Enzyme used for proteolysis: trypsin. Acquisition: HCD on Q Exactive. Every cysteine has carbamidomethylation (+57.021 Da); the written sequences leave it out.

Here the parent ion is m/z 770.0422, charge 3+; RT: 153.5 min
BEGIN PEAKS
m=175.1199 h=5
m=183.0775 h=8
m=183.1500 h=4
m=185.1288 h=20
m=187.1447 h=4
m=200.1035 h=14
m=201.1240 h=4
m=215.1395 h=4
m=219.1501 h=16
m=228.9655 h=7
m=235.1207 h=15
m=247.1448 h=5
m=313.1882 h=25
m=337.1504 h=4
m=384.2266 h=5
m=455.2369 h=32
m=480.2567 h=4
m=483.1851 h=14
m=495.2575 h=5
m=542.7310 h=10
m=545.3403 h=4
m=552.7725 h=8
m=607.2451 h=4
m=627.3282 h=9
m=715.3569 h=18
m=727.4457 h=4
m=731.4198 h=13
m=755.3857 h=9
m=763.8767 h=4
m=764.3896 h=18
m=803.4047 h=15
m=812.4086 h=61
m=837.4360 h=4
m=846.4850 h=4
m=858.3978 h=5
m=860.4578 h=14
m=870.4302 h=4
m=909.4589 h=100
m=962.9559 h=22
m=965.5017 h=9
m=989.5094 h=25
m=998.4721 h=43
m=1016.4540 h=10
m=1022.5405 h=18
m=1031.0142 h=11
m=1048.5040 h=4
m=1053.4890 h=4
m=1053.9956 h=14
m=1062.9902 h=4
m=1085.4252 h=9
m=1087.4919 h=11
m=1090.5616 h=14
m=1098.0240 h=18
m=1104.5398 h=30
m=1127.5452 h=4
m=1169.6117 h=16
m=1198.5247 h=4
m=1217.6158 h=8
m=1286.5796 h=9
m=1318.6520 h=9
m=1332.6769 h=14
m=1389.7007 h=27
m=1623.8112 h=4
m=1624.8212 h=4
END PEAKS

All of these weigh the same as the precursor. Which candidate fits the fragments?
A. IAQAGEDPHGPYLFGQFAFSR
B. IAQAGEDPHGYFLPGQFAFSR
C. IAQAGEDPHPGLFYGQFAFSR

Option B, IAQAGEDPHGYFLPGQFAFSR.

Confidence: very high, 99%
Peak identities: 175.12 y1+, 185.13 b2+, 200.10 internal AQ, 235.12 internal PH, 313.19 b3+, 384.23 b4+, 455.24 y8++, 480.26 y4+, 627.33 y5+, 715.36 internal PHGYFL, 755.39 y6+, 763.88 y13++, 803.40 y14-H2O++, 812.41 y7+, 909.46 y8+, 962.96 y17++, 998.47 y18++, 1022.54 y9+, 1053.49 y19-H2O++, 1054.00 y19-NH3++, 1098.02 y20++, 1169.61 y10+, 1286.58 b12+, 1332.68 y11+, 1389.70 y12+, 1623.81 y14+, 1624.82 y14+ isotope